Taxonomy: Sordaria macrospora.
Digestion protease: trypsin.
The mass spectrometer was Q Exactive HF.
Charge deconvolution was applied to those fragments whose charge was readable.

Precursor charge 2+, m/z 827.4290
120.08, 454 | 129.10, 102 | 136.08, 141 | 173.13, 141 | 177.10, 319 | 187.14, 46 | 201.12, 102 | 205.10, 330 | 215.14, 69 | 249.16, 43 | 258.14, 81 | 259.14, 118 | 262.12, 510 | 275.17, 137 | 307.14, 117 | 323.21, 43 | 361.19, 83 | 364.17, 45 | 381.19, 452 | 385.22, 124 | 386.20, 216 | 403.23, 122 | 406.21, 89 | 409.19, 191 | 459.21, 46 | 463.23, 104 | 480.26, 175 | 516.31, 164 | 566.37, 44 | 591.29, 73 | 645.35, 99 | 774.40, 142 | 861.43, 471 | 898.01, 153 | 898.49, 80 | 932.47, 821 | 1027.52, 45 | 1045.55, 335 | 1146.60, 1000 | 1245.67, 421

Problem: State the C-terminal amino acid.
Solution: Lysine, symbol K.

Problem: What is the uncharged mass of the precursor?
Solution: Result 1652.843 Da; calc: (m/z − 1.00728) × 2.

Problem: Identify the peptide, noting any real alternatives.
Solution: GFGFVTLASEELQQK, very high, 99%

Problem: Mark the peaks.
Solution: 275.17 is y2 | 403.23 is y3 | 516.31 is y4 | 645.35 is y5 | 774.40 is y6 | 861.43 is y7 | 932.47 is y8 | 1045.55 is y9 | 1146.60 is y10 | 1245.67 is y11 | 205.10 is b2 | 262.12 is b3 | 409.19 is b4 | 129.10 is y1-H2O | 258.14 is y2-NH3 | 385.22 is y3-H2O | 386.20 is y3-NH3 | 591.29 is b6-H2O | 177.10 is a2 | 381.19 is a4 | 173.13 is internal VT-CO | 187.14 is internal TL-CO | 201.12 is internal VT | 215.14 is internal TL | 459.21 is internal SEEL | 120.08 is Imm-F

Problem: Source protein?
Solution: RRM domain-containing protein (SMACR_04785, A0A8S9A4D6), residues 285 to 299.

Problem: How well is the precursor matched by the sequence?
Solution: The calculated m/z comes out at 827.4278, for an error of +1.5 ppm.

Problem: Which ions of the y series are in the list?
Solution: y2, y3, y4, y5, y6, y7, y8, y9, y10 and y11.